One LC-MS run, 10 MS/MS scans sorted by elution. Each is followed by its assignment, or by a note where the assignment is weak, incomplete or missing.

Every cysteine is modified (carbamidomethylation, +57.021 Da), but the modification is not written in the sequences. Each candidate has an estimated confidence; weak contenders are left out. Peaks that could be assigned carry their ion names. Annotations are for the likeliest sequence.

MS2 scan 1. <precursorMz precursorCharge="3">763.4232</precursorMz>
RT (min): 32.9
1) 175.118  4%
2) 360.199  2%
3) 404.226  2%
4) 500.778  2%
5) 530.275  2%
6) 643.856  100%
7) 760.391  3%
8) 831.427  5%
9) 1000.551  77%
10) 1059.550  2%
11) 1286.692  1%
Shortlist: no confident match
Measured neutral mass: 2287.248 Da

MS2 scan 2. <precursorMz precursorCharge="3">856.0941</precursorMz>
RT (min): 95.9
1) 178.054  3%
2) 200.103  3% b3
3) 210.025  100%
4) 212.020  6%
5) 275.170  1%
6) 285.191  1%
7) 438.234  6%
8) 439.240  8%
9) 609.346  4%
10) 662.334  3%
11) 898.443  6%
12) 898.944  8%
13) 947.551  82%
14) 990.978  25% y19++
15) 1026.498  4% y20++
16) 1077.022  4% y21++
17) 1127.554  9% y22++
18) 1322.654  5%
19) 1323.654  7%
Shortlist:
1. AGAITTAPN[+0.9840]ESSGDLKFDGNKVSGTK, speculative
2. AGAITTAPNESSGDLKFDGN[+0.9840]KVSGTK, speculative
Localization is not certain.
Measured neutral mass: 2565.260 Da

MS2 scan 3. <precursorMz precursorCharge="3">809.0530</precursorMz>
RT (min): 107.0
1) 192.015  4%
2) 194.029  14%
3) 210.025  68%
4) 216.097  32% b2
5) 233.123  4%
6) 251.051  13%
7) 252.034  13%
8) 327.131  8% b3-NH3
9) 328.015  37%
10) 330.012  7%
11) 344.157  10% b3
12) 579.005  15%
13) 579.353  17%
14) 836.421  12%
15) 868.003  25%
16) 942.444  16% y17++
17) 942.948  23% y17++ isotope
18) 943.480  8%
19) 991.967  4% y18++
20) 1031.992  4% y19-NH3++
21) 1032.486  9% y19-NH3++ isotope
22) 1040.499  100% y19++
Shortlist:
1. TNQPVMDQAFDNASCVAGNKKK selected as M+2, tentative
Measured neutral mass: 2424.137 Da (M+2 peak)

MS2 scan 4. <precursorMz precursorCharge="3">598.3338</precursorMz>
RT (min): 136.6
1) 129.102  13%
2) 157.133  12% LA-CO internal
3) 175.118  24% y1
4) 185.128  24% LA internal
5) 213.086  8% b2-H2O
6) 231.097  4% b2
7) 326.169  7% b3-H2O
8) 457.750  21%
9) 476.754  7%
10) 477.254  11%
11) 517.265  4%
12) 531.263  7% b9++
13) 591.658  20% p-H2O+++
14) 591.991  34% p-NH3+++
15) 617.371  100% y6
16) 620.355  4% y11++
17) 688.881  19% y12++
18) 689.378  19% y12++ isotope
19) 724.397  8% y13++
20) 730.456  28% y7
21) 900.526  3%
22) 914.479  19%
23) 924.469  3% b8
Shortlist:
1. ETLAHVICHIGGSLKR selected as M+2, good
Formula: C77H131N25O22S; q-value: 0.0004; Measured neutral mass: 1791.980 Da (M+2 peak)

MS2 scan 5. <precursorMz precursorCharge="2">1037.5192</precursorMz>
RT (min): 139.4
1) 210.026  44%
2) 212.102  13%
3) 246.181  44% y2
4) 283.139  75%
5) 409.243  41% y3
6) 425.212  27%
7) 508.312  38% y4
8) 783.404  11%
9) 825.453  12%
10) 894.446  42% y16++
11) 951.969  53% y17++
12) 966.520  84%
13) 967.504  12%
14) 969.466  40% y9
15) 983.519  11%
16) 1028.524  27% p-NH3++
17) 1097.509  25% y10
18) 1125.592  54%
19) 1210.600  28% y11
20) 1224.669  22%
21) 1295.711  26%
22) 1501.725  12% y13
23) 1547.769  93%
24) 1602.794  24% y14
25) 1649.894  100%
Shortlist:
1. GLN[+0.9840]GKTYQIQGMSADVYVK selected as M+1, good
Formula: C91H145N23O30S; Measured neutral mass: 2073.024 Da (M+1 peak)

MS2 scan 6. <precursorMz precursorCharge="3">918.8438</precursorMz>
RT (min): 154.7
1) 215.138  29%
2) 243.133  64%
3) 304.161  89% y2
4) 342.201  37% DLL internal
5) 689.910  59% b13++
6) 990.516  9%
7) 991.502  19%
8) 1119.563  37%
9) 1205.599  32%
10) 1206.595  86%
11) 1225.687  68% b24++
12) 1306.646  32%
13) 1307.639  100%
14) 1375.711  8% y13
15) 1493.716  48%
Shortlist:
1. LIVAVGRRPVTTDLLASDSGVTIDER selected as M+1, tentative
Measured neutral mass: 2753.510 Da (M+1 peak)

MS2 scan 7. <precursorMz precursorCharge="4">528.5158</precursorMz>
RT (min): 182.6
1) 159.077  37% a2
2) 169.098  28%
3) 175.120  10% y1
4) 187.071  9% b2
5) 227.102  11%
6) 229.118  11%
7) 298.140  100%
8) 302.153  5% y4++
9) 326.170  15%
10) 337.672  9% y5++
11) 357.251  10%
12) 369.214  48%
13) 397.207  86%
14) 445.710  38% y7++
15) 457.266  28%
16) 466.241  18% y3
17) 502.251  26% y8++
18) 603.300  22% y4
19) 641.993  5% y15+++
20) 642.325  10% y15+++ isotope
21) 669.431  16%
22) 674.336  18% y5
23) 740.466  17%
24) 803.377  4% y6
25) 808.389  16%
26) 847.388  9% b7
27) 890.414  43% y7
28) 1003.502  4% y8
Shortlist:
1. DAIDREFFLLSEAHYQR selected as M+1, firm
Formula: C95H140N26O29; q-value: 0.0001; Measured neutral mass: 2110.034 Da (M+1 peak)

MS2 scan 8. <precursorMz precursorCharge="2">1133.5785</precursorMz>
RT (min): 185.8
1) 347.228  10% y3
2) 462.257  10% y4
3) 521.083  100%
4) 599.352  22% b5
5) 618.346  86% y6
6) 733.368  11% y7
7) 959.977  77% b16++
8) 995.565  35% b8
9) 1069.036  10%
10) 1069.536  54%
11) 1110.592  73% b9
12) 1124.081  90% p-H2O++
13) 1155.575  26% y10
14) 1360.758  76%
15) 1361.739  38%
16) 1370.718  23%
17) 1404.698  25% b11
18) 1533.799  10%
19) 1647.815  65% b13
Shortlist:
1. LRELSPLWDMYKDGVDISK selected as M+1, fair
2. LRELSPLWDM[+15.9949]FKDGVDISK selected as M+1, speculative
The evidence is split between these peptides.
Measured neutral mass: 2265.142 Da (M+1 peak)

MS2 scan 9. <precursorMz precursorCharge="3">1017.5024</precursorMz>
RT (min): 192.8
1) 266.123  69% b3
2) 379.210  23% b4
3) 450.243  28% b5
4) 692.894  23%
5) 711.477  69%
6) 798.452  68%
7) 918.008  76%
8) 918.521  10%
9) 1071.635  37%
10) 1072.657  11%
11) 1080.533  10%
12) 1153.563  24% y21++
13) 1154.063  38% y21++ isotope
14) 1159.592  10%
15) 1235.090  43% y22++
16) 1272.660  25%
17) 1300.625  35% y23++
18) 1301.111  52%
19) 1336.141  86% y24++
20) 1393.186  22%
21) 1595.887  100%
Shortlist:
1. GAHLAMYFADEAIVVTNPEVSSVRDSDR selected as M+1, tentative
Measured neutral mass: 3049.485 Da (M+1 peak)

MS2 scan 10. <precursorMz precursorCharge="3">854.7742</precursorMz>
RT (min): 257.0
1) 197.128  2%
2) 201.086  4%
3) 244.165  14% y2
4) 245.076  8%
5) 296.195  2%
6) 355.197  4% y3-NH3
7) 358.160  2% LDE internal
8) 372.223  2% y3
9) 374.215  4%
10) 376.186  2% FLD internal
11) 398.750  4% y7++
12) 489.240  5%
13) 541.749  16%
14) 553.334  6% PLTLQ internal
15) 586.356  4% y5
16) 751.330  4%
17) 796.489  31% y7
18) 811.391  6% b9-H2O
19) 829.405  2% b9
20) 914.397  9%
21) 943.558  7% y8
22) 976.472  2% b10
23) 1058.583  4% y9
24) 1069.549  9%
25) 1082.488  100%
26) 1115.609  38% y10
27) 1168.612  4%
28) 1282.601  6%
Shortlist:
1. VSQADGGTLFLDEIGDFPLTLQPK selected as M+1, good
Formula: C116H181N27O38; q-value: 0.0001; Measured neutral mass: 2561.301 Da (M+1 peak)

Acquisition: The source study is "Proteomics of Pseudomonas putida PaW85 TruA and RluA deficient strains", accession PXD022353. Organism: Pseudomonas putida KT2440. The sample: strain: PaW85 (KT2440 isogenic); material: whole cells; genotype: rluA deletion; medium: M9 glucose + casamino acids; time: mid-log phase. Enzyme used for proteolysis: trypsin. The data come from LTQ Orbitrap XL.